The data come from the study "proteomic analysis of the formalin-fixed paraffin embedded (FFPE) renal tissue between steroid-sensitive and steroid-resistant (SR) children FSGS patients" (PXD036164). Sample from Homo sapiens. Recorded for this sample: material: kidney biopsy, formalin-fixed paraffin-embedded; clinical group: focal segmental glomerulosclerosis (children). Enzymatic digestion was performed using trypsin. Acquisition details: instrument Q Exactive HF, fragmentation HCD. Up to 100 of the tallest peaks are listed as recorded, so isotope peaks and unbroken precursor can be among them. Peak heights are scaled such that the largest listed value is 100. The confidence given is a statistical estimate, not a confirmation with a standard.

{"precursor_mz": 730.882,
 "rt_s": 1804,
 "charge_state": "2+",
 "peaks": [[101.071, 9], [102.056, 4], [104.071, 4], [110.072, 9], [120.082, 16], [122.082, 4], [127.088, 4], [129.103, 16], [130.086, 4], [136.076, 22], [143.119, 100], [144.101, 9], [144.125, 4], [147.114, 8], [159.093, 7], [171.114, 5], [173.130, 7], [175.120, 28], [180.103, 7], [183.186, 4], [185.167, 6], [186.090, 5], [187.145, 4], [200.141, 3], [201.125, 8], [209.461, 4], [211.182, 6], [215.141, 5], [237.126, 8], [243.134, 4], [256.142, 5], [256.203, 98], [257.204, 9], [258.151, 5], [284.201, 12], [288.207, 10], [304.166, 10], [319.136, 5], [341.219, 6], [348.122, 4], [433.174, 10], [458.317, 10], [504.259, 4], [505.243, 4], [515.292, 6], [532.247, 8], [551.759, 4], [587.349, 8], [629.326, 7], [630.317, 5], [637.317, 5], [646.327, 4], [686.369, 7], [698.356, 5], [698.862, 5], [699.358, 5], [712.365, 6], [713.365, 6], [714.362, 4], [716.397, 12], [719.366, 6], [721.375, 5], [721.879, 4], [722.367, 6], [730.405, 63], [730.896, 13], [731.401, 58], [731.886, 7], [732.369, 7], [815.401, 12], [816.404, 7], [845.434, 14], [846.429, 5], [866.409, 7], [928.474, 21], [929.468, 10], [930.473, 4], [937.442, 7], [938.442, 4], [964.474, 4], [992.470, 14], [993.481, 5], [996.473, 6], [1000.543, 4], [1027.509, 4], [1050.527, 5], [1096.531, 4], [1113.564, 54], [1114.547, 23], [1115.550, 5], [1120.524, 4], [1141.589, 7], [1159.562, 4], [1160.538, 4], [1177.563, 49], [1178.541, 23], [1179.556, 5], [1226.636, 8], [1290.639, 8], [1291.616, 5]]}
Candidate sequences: {"[+57.0215]-LLGQM[+15.9949]EEEGILR": 0.80}
Peak annotations:
* 101.07 = immonium Q
* 102.06 = immonium E
* 143.12 = a1+
* 171.11 = b1+
* 175.12 = y1+
* 186.09 = GQ internal
* 256.20 = a2+
* 257.20 = a2+ isotope
* 284.20 = b2+
* 288.21 = y2+
* 341.22 = b3+
* 458.32 = y4+
* 551.76 = y9-H2O++
* 587.35 = y5+
* 637.32 = y11-NH3++
* 716.40 = y6+
* 722.37 = precursor-NH3++
* 845.43 = y7+
* 928.47 = y8-CH4SO+
* 992.47 = y8+
* 993.48 = y8+ isotope
* 996.47 = b9-CH4SO+
* 1113.56 = y10-CH4SO+
* 1120.52 = y9+
* 1159.56 = y10-H2O+
* 1160.54 = y10-NH3+
* 1177.56 = y10+
* 1226.64 = y11-CH4SO+
* 1290.64 = y11+